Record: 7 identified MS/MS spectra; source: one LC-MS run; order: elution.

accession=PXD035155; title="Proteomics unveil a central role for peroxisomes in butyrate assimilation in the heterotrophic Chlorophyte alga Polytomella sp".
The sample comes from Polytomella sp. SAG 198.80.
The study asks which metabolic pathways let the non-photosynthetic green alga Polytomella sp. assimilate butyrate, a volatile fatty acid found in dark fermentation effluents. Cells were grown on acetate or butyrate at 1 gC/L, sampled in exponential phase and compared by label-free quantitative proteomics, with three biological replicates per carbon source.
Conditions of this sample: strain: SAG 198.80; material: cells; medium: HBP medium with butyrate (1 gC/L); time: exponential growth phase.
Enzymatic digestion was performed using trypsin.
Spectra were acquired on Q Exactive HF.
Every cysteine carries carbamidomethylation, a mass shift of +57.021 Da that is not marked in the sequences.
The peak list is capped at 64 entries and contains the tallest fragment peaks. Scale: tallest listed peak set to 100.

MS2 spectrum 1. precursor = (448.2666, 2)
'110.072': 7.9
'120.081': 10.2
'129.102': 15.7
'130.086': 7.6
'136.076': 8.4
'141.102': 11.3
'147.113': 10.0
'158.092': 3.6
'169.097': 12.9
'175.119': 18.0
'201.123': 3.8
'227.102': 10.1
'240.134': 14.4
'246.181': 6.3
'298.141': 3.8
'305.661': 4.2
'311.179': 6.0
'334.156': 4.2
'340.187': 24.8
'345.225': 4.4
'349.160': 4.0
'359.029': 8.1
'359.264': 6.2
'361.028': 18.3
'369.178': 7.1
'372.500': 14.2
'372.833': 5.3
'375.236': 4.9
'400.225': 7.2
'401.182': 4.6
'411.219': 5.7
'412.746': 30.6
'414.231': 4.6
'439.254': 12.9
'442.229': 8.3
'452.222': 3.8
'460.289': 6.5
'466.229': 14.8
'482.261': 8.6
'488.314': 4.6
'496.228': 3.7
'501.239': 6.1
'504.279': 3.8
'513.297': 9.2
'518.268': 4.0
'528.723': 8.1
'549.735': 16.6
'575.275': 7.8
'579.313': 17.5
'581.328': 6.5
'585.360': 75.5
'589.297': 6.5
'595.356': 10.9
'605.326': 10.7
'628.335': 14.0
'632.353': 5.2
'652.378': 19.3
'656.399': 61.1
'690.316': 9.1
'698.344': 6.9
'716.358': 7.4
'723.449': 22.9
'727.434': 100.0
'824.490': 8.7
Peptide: APAAPEIVK 99%
Chemical formula: C41H70N10O12 | Monoisotopic mass: 894.5175 Da | Bonds covered: 8 of 8
Identified fragments:
'110.072': 7.9 <?>
'120.081': 10.2 <?>
'129.102': 15.7 <y1-18>
'130.086': 7.6 <y1-17>
'136.076': 8.4 <?>
'141.102': 11.3 <a2>
'147.113': 10.0 <y1>
'158.092': 3.6 <?>
'169.097': 12.9 <b2>
'175.119': 18.0 <?>
'201.123': 3.8 <?>
'227.102': 10.1 <int. PE>
'240.134': 14.4 <b3>
'246.181': 6.3 <y2>
'298.141': 3.8 <int. APE>
'305.661': 4.2 <?>
'311.179': 6.0 <?>
'334.156': 4.2 <?>
'340.187': 24.8 <int. PEI>
'345.225': 4.4 <?>
'349.160': 4.0 <?>
'359.029': 8.1 <?>
'359.264': 6.2 <y3>
'361.028': 18.3 <?>
'369.178': 7.1 <int. AAPE>
'372.500': 14.2 <?>
'372.833': 5.3 <?>
'375.236': 4.9 <?>
'400.225': 7.2 <?>
'401.182': 4.6 <?>
'411.219': 5.7 <?>
'412.746': 30.6 <y8(2+)>
'414.231': 4.6 <?>
'439.254': 12.9 <int. PEIV>
'442.229': 8.3 <?>
'452.222': 3.8 <?>
'460.289': 6.5 <?>
'466.229': 14.8 <int. PAAPE>
'482.261': 8.6 <?>
'488.314': 4.6 <y4>
'496.228': 3.7 <?>
'501.239': 6.1 <?>
'504.279': 3.8 <?>
'513.297': 9.2 <?>
'518.268': 4.0 <?>
'528.723': 8.1 <?>
'549.735': 16.6 <?>
'575.275': 7.8 <?>
'579.313': 17.5 <int. PAAPEI>
'581.328': 6.5 <?>
'585.360': 75.5 <y5>
'589.297': 6.5 <?>
'595.356': 10.9 <?>
'605.326': 10.7 <?>
'628.335': 14.0 <?>
'632.353': 5.2 <?>
'652.378': 19.3 <?>
'656.399': 61.1 <y6>
'690.316': 9.1 <?>
'698.344': 6.9 <?>
'716.358': 7.4 <?>
'723.449': 22.9 <?>
'727.434': 100.0 <y7>
'824.490': 8.7 <y8>

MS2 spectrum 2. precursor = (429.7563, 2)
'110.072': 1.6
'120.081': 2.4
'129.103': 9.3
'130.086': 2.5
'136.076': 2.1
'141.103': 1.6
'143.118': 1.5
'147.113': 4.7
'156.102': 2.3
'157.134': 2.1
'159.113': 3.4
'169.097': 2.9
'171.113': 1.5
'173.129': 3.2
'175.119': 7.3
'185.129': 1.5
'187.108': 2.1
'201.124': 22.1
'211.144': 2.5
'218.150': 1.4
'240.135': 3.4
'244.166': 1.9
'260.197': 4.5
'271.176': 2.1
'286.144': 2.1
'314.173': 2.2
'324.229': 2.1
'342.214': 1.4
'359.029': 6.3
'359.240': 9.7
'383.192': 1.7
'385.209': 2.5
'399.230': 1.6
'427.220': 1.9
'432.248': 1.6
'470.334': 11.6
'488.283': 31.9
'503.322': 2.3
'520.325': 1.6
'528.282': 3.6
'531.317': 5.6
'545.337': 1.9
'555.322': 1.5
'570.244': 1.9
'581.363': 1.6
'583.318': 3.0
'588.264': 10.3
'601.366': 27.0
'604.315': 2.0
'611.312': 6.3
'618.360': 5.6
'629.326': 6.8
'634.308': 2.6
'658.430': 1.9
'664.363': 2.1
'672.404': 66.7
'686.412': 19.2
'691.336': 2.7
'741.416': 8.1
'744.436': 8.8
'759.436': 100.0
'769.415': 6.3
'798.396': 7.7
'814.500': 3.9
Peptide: VSAIEAIR 99%
Chemical formula: C37H67N11O12 | Monoisotopic mass: 857.4971 Da | Bonds covered: 6 of 7
Identified fragments:
'110.072': 1.6 <?>
'120.081': 2.4 <?>
'129.103': 9.3 <?>
'130.086': 2.5 <?>
'136.076': 2.1 <?>
'141.103': 1.6 <?>
'143.118': 1.5 <?>
'147.113': 4.7 <?>
'156.102': 2.3 <?>
'157.134': 2.1 <int. AI-28>
'159.113': 3.4 <a2>
'169.097': 2.9 <b2-18>
'171.113': 1.5 <?>
'173.129': 3.2 <?>
'175.119': 7.3 <y1>
'185.129': 1.5 <int. AI>
'187.108': 2.1 <b2>
'201.124': 22.1 <?>
'211.144': 2.5 <?>
'218.150': 1.4 <?>
'240.135': 3.4 <b3-18>
'244.166': 1.9 <?>
'260.197': 4.5 <?>
'271.176': 2.1 <y2-17>
'286.144': 2.1 <?>
'314.173': 2.2 <int. AIE>
'324.229': 2.1 <?>
'342.214': 1.4 <y3-17>
'359.029': 6.3 <?>
'359.240': 9.7 <y3>
'383.192': 1.7 <?>
'385.209': 2.5 <int. AIEA>
'399.230': 1.6 <?>
'427.220': 1.9 <?>
'432.248': 1.6 <?>
'470.334': 11.6 <?>
'488.283': 31.9 <y4>
'503.322': 2.3 <?>
'520.325': 1.6 <?>
'528.282': 3.6 <?>
'531.317': 5.6 <?>
'545.337': 1.9 <?>
'555.322': 1.5 <?>
'570.244': 1.9 <?>
'581.363': 1.6 <?>
'583.318': 3.0 <?>
'588.264': 10.3 <?>
'601.366': 27.0 <y5>
'604.315': 2.0 <?>
'611.312': 6.3 <?>
'618.360': 5.6 <?>
'629.326': 6.8 <?>
'634.308': 2.6 <?>
'658.430': 1.9 <?>
'664.363': 2.1 <?>
'672.404': 66.7 <y6>
'686.412': 19.2 <?>
'691.336': 2.7 <?>
'741.416': 8.1 <?>
'744.436': 8.8 <?>
'759.436': 100.0 <y7>
'769.415': 6.3 <?>
'798.396': 7.7 <?>
'814.500': 3.9 <?>

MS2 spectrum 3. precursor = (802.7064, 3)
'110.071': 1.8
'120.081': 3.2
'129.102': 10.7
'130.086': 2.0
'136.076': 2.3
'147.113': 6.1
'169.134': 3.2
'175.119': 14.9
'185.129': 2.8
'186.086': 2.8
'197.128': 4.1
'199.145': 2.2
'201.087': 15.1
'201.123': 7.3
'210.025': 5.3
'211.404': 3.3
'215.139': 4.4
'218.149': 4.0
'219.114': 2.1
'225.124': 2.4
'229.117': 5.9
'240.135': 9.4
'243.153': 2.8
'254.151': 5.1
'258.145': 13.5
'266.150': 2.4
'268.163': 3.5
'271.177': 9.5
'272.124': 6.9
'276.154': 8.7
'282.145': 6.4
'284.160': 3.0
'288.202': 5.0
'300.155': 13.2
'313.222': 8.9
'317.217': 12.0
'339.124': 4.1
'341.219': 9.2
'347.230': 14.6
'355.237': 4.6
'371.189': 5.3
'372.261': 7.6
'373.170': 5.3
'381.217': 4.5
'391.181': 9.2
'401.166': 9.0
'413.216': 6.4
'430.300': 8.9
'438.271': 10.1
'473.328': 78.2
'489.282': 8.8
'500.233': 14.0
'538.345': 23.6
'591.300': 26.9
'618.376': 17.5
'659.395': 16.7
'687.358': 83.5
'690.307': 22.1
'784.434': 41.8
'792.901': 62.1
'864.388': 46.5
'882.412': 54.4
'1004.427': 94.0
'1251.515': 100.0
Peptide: EAVVEDGVVEKEEESGESLDEK 90%
Chemical formula: C99H160N24O45 | Monoisotopic mass: 2405.0969 Da | Bonds covered: 10 of 21
Identified fragments:
'110.071': 1.8 <?>
'120.081': 3.2 <?>
'129.102': 10.7 <y1-18>
'130.086': 2.0 <y1-17>
'136.076': 2.3 <?>
'147.113': 6.1 <y1>
'169.134': 3.2 <?>
'175.119': 14.9 <?>
'185.129': 2.8 <?>
'186.086': 2.8 <?>
'197.128': 4.1 <?>
'199.145': 2.2 <?>
'201.087': 15.1 <b2>
'201.123': 7.3 <?>
'210.025': 5.3 <?>
'211.404': 3.3 <?>
'215.139': 4.4 <?>
'218.149': 4.0 <?>
'219.114': 2.1 <?>
'225.124': 2.4 <?>
'229.117': 5.9 <?>
'240.135': 9.4 <?>
'243.153': 2.8 <?>
'254.151': 5.1 <?>
'258.145': 13.5 <y2-18>
'266.150': 2.4 <?>
'268.163': 3.5 <?>
'271.177': 9.5 <?>
'272.124': 6.9 <int. DGV>
'276.154': 8.7 <y2>
'282.145': 6.4 <b3-18>
'284.160': 3.0 <?>
'288.202': 5.0 <?>
'300.155': 13.2 <b3>
'313.222': 8.9 <?>
'317.217': 12.0 <?>
'339.124': 4.1 <?>
'341.219': 9.2 <?>
'347.230': 14.6 <?>
'355.237': 4.6 <?>
'371.189': 5.3 <int. DGVV>
'372.261': 7.6 <?>
'373.170': 5.3 <y3-18>
'381.217': 4.5 <b4-18>
'391.181': 9.2 <y3>
'401.166': 9.0 <int. VEDG>
'413.216': 6.4 <?>
'430.300': 8.9 <?>
'438.271': 10.1 <?>
'473.328': 78.2 <?>
'489.282': 8.8 <?>
'500.233': 14.0 <?>
'538.345': 23.6 <?>
'591.300': 26.9 <y5>
'618.376': 17.5 <?>
'659.395': 16.7 <?>
'687.358': 83.5 <?>
'690.307': 22.1 <y12(2+)>
'784.434': 41.8 <?>
'792.901': 62.1 <?>
'864.388': 46.5 <y8>
'882.412': 54.4 <y16(2+)>
'1004.427': 94.0 <?>
'1251.515': 100.0 <y11>

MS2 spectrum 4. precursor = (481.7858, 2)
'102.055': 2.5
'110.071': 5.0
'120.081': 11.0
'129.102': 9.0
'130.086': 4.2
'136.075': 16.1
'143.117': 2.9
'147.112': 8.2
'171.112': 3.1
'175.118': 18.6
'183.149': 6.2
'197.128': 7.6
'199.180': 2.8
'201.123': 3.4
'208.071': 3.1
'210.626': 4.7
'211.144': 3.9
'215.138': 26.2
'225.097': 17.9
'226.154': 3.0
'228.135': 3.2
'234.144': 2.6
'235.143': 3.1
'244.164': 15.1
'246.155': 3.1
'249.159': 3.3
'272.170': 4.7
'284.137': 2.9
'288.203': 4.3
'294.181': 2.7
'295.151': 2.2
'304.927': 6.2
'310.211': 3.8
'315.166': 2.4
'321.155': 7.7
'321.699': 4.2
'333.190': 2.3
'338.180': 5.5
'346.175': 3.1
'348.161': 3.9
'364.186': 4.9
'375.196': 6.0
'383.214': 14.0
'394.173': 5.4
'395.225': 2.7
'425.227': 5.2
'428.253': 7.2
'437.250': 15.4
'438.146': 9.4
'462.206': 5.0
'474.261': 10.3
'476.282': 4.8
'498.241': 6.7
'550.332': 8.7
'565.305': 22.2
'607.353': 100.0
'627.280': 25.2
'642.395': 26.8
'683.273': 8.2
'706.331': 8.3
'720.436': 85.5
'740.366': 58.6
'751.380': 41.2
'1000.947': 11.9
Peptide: ELLGIVYR 99%
Chemical formula: C45H75N11O12 | Monoisotopic mass: 961.5597 Da | Bonds covered: 6 of 7
Identified fragments:
'102.055': 2.5 <a1>
'110.071': 5.0 <?>
'120.081': 11.0 <?>
'129.102': 9.0 <?>
'130.086': 4.2 <?>
'136.075': 16.1 <imm(Y)>
'143.117': 2.9 <?>
'147.112': 8.2 <?>
'171.112': 3.1 <?>
'175.118': 18.6 <y1>
'183.149': 6.2 <?>
'197.128': 7.6 <?>
'199.180': 2.8 <?>
'201.123': 3.4 <?>
'208.071': 3.1 <?>
'210.626': 4.7 <?>
'211.144': 3.9 <?>
'215.138': 26.2 <a2>
'225.097': 17.9 <?>
'226.154': 3.0 <?>
'228.135': 3.2 <?>
'234.144': 2.6 <?>
'235.143': 3.1 <?>
'244.164': 15.1 <?>
'246.155': 3.1 <?>
'249.159': 3.3 <?>
'272.170': 4.7 <?>
'284.137': 2.9 <?>
'288.203': 4.3 <?>
'294.181': 2.7 <?>
'295.151': 2.2 <?>
'304.927': 6.2 <?>
'310.211': 3.8 <?>
'315.166': 2.4 <?>
'321.155': 7.7 <y2-17>
'321.699': 4.2 <?>
'333.190': 2.3 <?>
'338.180': 5.5 <y2>
'346.175': 3.1 <?>
'348.161': 3.9 <?>
'364.186': 4.9 <?>
'375.196': 6.0 <?>
'383.214': 14.0 <?>
'394.173': 5.4 <?>
'395.225': 2.7 <b4-18>
'425.227': 5.2 <?>
'428.253': 7.2 <?>
'437.250': 15.4 <y3>
'438.146': 9.4 <?>
'462.206': 5.0 <?>
'474.261': 10.3 <?>
'476.282': 4.8 <?>
'498.241': 6.7 <?>
'550.332': 8.7 <y4>
'565.305': 22.2 <?>
'607.353': 100.0 <y5>
'627.280': 25.2 <?>
'642.395': 26.8 <?>
'683.273': 8.2 <?>
'706.331': 8.3 <?>
'720.436': 85.5 <y6>
'740.366': 58.6 <?>
'751.380': 41.2 <?>
'1000.947': 11.9 <?>

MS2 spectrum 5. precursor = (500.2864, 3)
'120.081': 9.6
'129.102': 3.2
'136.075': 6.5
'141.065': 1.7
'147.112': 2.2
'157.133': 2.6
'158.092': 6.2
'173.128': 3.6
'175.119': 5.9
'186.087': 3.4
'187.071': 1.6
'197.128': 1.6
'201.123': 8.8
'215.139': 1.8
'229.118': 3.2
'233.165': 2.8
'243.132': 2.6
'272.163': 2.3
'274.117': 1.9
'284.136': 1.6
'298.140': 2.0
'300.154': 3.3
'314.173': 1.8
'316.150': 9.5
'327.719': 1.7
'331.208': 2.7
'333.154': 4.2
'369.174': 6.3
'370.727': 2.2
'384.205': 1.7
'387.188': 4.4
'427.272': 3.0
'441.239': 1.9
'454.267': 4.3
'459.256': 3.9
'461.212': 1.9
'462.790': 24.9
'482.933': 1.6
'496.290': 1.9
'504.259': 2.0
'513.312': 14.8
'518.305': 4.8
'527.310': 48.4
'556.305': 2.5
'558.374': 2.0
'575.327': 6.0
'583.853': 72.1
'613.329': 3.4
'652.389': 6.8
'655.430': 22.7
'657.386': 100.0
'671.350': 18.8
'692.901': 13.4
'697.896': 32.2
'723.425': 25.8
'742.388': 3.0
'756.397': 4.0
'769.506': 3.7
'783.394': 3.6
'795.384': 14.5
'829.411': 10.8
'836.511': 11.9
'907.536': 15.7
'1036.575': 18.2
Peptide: NAFLEAIARPGALR 99%
Chemical formula: C67H111N21O18 | Monoisotopic mass: 1497.8416 Da | Bonds covered: 9 of 13
Identified fragments:
'120.081': 9.6 <imm(F)>
'129.102': 3.2 <?>
'136.075': 6.5 <?>
'141.065': 1.7 <?>
'147.112': 2.2 <?>
'157.133': 2.6 <?>
'158.092': 6.2 <a2>
'173.128': 3.6 <?>
'175.119': 5.9 <y1>
'186.087': 3.4 <b2>
'187.071': 1.6 <?>
'197.128': 1.6 <?>
'201.123': 8.8 <?>
'215.139': 1.8 <int. LE-28>
'229.118': 3.2 <?>
'233.165': 2.8 <?>
'243.132': 2.6 <int. LE>
'272.163': 2.3 <?>
'274.117': 1.9 <?>
'284.136': 1.6 <?>
'298.140': 2.0 <?>
'300.154': 3.3 <?>
'314.173': 1.8 <int. LEA>
'316.150': 9.5 <?>
'327.719': 1.7 <?>
'331.208': 2.7 <?>
'333.154': 4.2 <b3>
'369.174': 6.3 <?>
'370.727': 2.2 <y7(2+)>
'384.205': 1.7 <?>
'387.188': 4.4 <?>
'427.272': 3.0 <y8(2+)>
'441.239': 1.9 <?>
'454.267': 4.3 <?>
'459.256': 3.9 <?>
'461.212': 1.9 <?>
'462.790': 24.9 <y9(2+)>
'482.933': 1.6 <?>
'496.290': 1.9 <y5-17>
'504.259': 2.0 <?>
'513.312': 14.8 <y5>
'518.305': 4.8 <y10-18(2+)>
'527.310': 48.4 <y10(2+)>
'556.305': 2.5 <?>
'558.374': 2.0 <?>
'575.327': 6.0 <?>
'583.853': 72.1 <y11(2+)>
'613.329': 3.4 <?>
'652.389': 6.8 <y6-17>
'655.430': 22.7 <?>
'657.386': 100.0 <y12(2+)>
'671.350': 18.8 <?>
'692.901': 13.4 <y13(2+)>
'697.896': 32.2 <?>
'723.425': 25.8 <y7-17>
'742.388': 3.0 <?>
'756.397': 4.0 <?>
'769.506': 3.7 <?>
'783.394': 3.6 <?>
'795.384': 14.5 <?>
'829.411': 10.8 <?>
'836.511': 11.9 <y8-17>
'907.536': 15.7 <y9-17>
'1036.575': 18.2 <?>

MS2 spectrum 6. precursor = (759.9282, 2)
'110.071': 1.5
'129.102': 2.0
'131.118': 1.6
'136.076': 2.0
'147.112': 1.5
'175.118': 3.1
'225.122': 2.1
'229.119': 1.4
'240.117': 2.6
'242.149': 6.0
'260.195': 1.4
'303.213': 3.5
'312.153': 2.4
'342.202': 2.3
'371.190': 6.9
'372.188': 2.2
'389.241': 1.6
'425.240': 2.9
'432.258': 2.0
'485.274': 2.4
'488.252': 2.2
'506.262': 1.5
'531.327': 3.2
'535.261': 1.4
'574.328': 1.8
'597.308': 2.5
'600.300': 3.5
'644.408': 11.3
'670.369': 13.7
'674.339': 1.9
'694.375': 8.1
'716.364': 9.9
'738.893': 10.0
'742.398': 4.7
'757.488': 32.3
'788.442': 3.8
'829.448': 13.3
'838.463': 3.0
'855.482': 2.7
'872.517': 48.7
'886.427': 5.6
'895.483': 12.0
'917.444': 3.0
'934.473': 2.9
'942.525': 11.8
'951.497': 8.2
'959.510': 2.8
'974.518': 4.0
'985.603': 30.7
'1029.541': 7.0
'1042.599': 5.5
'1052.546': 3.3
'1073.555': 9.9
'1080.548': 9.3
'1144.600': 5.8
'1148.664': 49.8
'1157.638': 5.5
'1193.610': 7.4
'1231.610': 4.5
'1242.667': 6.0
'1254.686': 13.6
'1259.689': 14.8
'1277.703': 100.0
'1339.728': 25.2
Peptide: LQEYIDILVEKR 99%
Chemical formula: C69H115N17O21 | Monoisotopic mass: 1517.8453 Da | Bonds covered: 10 of 11
Identified fragments:
'110.071': 1.5 <?>
'129.102': 2.0 <?>
'131.118': 1.6 <?>
'136.076': 2.0 <imm(Y)>
'147.112': 1.5 <?>
'175.118': 3.1 <y1>
'225.122': 2.1 <b2-17>
'229.119': 1.4 <int. ID>
'240.117': 2.6 <?>
'242.149': 6.0 <b2>
'260.195': 1.4 <?>
'303.213': 3.5 <y2>
'312.153': 2.4 <?>
'342.202': 2.3 <int. IDI>
'371.190': 6.9 <b3>
'372.188': 2.2 <?>
'389.241': 1.6 <?>
'425.240': 2.9 <?>
'432.258': 2.0 <y3>
'485.274': 2.4 <?>
'488.252': 2.2 <?>
'506.262': 1.5 <?>
'531.327': 3.2 <y4>
'535.261': 1.4 <?>
'574.328': 1.8 <?>
'597.308': 2.5 <?>
'600.300': 3.5 <?>
'644.408': 11.3 <y5>
'670.369': 13.7 <?>
'674.339': 1.9 <?>
'694.375': 8.1 <y11-18(2+)>
'716.364': 9.9 <?>
'738.893': 10.0 <?>
'742.398': 4.7 <?>
'757.488': 32.3 <y6>
'788.442': 3.8 <?>
'829.448': 13.3 <?>
'838.463': 3.0 <?>
'855.482': 2.7 <y7-17>
'872.517': 48.7 <y7>
'886.427': 5.6 <?>
'895.483': 12.0 <?>
'917.444': 3.0 <?>
'934.473': 2.9 <?>
'942.525': 11.8 <?>
'951.497': 8.2 <?>
'959.510': 2.8 <?>
'974.518': 4.0 <?>
'985.603': 30.7 <y8>
'1029.541': 7.0 <?>
'1042.599': 5.5 <?>
'1052.546': 3.3 <?>
'1073.555': 9.9 <?>
'1080.548': 9.3 <?>
'1144.600': 5.8 <?>
'1148.664': 49.8 <y9>
'1157.638': 5.5 <?>
'1193.610': 7.4 <?>
'1231.610': 4.5 <?>
'1242.667': 6.0 <?>
'1254.686': 13.6 <?>
'1259.689': 14.8 <y10-18>
'1277.703': 100.0 <y10>
'1339.728': 25.2 <?>

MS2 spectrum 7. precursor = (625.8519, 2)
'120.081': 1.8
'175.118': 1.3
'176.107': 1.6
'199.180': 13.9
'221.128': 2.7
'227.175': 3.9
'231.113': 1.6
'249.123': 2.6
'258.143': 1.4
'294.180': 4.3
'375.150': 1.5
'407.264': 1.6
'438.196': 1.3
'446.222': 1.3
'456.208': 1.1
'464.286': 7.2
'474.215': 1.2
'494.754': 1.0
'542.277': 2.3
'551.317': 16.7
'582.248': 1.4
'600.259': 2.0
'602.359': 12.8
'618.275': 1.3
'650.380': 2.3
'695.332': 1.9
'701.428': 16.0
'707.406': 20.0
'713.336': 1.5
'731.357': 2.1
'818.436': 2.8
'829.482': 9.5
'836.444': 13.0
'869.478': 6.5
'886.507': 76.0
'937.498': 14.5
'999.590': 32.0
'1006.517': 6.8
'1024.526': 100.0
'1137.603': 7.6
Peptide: IISTEGVSGLFK 99%
Chemical formula: C57H95N13O18 | Monoisotopic mass: 1249.6918 Da | Bonds covered: 10 of 11
Identified fragments:
'120.081': 1.8 <imm(F)>
'175.118': 1.3 <?>
'176.107': 1.6 <?>
'199.180': 13.9 <a2>
'221.128': 2.7 <?>
'227.175': 3.9 <b2>
'231.113': 1.6 <?>
'249.123': 2.6 <?>
'258.143': 1.4 <int. SGL>
'294.180': 4.3 <y2>
'375.150': 1.5 <int. STEG>
'407.264': 1.6 <y3>
'438.196': 1.3 <?>
'446.222': 1.3 <?>
'456.208': 1.1 <?>
'464.286': 7.2 <y4>
'474.215': 1.2 <?>
'494.754': 1.0 <?>
'542.277': 2.3 <?>
'551.317': 16.7 <y5>
'582.248': 1.4 <?>
'600.259': 2.0 <?>
'602.359': 12.8 <?>
'618.275': 1.3 <?>
'650.380': 2.3 <y6>
'695.332': 1.9 <?>
'701.428': 16.0 <?>
'707.406': 20.0 <y7>
'713.336': 1.5 <?>
'731.357': 2.1 <?>
'818.436': 2.8 <y8-18>
'829.482': 9.5 <?>
'836.444': 13.0 <y8>
'869.478': 6.5 <?>
'886.507': 76.0 <?>
'937.498': 14.5 <y9>
'999.590': 32.0 <?>
'1006.517': 6.8 <y10-18>
'1024.526': 100.0 <y10>
'1137.603': 7.6 <y11>
Likely interfering peptide: FTIGQVSQIVR (2+), giving y1 175.118, b2 249.123, y5 602.359, y6 701.428, y7 829.482, y8 886.507, y9 999.590